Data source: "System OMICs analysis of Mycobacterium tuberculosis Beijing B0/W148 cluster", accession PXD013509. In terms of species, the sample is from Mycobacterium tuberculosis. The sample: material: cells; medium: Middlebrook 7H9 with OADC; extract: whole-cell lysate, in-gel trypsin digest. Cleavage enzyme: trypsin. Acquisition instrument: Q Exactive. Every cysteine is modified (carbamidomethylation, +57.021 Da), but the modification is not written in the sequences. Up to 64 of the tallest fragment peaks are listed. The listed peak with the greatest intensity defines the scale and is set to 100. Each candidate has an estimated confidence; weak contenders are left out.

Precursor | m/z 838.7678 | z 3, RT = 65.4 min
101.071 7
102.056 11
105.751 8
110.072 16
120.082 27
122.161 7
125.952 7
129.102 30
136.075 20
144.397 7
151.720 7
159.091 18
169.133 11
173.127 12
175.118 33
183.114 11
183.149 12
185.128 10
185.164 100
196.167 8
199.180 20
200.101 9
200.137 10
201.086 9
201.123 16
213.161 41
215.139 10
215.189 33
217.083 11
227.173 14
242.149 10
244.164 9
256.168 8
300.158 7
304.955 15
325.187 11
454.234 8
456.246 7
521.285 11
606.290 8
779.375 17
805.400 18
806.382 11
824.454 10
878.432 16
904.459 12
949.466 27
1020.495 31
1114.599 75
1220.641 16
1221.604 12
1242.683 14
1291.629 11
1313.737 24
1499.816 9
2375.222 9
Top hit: LVTDGGNWATWAKPIVAQSSWAR (confidence 90%)
Mods: none
Chemical formula: C115H172N32O32
Calculated monoisotopic mass: 2513.2815 Da
Share of listed intensity explained: 38%
Bonds covered: 9 of 22
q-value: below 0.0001
Taxon: Mycobacterium tuberculosis
Fragment assignments:
101.071 7 imm Q
102.056 11 ?
105.751 8 ?
110.072 16 ?
120.082 27 ?
122.161 7 ?
125.952 7 ?
129.102 30 ?
136.075 20 ?
144.397 7 ?
151.720 7 ?
159.091 18 imm W
169.133 11 ?
173.127 12 ?
175.118 33 y1
183.114 11 ?
183.149 12 ?
185.128 10 ?
185.164 100 a2
196.167 8 ?
199.180 20 ?
200.101 9 ?
200.137 10 ?
201.086 9 ?
201.123 16 ?
213.161 41 b2
215.139 10 ?
215.189 33 ?
217.083 11 ?
227.173 14 ?
242.149 10 ?
244.164 9 ?
256.168 8 ?
300.158 7 ?
304.955 15 ?
325.187 11 ?
454.234 8 ?
456.246 7 ?
521.285 11 ?
606.290 8 y5
779.375 17 ?
805.400 18 y7
806.382 11 ?
824.454 10 ?
878.432 16 ?
904.459 12 y8
949.466 27 ?
1020.495 31 ?
1114.599 75 y10
1220.641 16 ?
1221.604 12 ?
1242.683 14 y11
1291.629 11 ?
1313.737 24 y12
1499.816 9 y13
2375.222 9 ?